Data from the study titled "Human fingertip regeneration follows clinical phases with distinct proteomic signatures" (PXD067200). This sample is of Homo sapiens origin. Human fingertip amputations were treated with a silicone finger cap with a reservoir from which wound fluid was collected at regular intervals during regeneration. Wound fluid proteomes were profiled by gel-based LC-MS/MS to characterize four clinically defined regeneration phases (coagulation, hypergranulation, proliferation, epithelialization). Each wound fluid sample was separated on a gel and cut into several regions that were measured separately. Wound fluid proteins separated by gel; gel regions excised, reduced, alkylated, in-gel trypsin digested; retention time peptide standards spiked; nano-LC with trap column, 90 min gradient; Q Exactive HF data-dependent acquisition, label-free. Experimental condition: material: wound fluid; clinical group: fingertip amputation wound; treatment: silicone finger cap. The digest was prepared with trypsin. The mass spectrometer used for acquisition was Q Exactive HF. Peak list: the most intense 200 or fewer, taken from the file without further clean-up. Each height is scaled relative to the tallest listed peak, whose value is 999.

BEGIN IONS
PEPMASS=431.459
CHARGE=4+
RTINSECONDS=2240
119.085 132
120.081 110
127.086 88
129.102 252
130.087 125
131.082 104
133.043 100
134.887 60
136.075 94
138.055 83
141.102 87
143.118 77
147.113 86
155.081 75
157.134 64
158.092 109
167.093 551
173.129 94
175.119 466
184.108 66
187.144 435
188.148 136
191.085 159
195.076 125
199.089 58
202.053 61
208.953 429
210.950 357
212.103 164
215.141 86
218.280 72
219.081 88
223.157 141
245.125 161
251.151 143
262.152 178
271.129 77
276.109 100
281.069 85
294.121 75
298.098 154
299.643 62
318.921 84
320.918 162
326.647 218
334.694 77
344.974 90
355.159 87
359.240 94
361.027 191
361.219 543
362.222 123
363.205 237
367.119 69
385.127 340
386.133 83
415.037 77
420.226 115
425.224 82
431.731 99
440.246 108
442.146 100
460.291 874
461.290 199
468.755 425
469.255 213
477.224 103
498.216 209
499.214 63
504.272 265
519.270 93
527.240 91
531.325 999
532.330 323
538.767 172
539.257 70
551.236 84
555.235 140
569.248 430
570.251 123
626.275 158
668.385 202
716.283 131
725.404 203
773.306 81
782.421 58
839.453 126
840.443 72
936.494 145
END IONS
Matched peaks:
imm(C(cam))	133.043
y1-NH3	158.092
y1	175.119
int. PN-CO	184.108
int. AM(ox)-CO	191.085
int. PN	212.103
int. AM(ox)	219.081
int. HL-CO	223.157
y2-NH3	245.125
int. HL	251.151
y2	262.152
int. C(cam)H	298.098
y3	361.219
y3 13C	362.222
y6(2+)	363.205
b3-H2O	367.119
b3	385.127
b3 13C	386.133
y7(2+)	420.226
y4	460.291
y4 13C	461.290
y8(2+)	468.755
y8(2+) 13C	469.255
b4	498.216
y9(2+)	504.272
y5	531.325
y5 13C	532.330
b5-H2O	551.236
b5	569.248
b5 13C	570.251
b6	716.283
y6	725.404
y7	839.453
y8	936.494
Leading candidate: SC(cam)HLAM(ox)APNH(cam)AVVSR
Confidence in the match: likely
Neutral mass: 1721.807 Da